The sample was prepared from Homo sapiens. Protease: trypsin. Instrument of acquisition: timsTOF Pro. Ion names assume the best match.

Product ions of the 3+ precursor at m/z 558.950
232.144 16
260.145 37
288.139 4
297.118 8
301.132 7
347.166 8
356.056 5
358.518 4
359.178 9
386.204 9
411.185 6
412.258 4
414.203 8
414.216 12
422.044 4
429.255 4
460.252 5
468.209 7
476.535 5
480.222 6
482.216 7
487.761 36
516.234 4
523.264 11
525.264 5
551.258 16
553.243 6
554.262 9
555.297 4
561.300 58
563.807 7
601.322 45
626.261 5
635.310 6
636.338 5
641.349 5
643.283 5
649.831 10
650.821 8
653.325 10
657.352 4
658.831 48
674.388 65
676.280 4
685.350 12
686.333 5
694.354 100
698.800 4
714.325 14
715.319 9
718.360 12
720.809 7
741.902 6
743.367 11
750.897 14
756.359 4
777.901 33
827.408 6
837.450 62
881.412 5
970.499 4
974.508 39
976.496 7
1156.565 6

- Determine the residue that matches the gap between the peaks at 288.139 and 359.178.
  With a residue mass of 71.037, alanine (A) matches the gap of 71.039.

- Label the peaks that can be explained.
  y(2) at 232.144, y(3) at 347.166, y(4) at 460.252, y(5) at 561.300, y(6) at 674.388, y(7) at 837.450, y(8) at 974.508, y(8)^2 at 487.761, y(11)^2 at 601.322, y(12)^2 at 658.831, y(13)^2 at 694.354, y(14)^2 at 750.897, b(2) at 288.139, b(3) at 359.178, y(6)-NH3 at 657.352, y(10)-H2O^2 at 563.807, y(12)-H2O^2 at 649.831, y(13)-H2O^2 at 685.350, y(14)-H2O^2 at 741.902, b(8)-NH3^2 at 411.185, a(2) at 260.145, internal HY at 301.132, internal IHY at 414.216

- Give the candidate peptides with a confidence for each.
  C[Propionamide]LAN[Deamidated]GGIHYITLDGR
ID confidence: secure
Next best: nothing close

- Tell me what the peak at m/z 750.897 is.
  For m/z 750.897, the assignment is y(14)^2: the last 14 residues (LANGGIHYITLDGR), charge 2+.

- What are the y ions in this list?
  y2, y3, y4, y5, y6, y7, y8, y11, y12, y13 and y14.